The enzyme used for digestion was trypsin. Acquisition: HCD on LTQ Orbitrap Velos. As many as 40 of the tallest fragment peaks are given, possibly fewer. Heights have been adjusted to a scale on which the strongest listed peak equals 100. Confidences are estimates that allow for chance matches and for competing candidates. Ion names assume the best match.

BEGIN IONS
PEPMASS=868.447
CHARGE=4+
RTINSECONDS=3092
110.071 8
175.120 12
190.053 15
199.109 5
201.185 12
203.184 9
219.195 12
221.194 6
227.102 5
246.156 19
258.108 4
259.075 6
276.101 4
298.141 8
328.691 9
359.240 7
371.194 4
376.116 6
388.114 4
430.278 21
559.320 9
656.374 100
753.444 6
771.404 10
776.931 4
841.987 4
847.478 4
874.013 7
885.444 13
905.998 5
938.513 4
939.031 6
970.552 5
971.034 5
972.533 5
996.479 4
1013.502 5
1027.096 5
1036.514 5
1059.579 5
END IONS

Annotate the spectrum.
y1 +R: 175.12
y2 +A: 246.16
y3 +I: 359.24
y4 +A: 430.28
y5 +E: 559.32
y6 +P: 656.37
y6++: 328.69
y7 +D: 771.40
y8 +N: 885.44
y9 +Q: 1013.50
b1 +(+42.01)-M(+15.99): 190.05
b3 +EG: 376.12
b9++: 841.99
y9-NH3: 996.48
b6-CH4SO: 972.53
b8-NH3++: 776.93
internal PE-CO: 199.11
internal PE: 227.10
internal QE: 258.11
internal M(+15.99)Q: 276.10
internal PEA: 298.14
internal LQE: 371.19

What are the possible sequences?
(+42.01)-M(+15.99)EGLK(+304.21)DK(+304.21)TLQELEEM(+15.99)QNDPEAIAR
Probability correct: 99%

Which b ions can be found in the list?
b1, b3 and b9.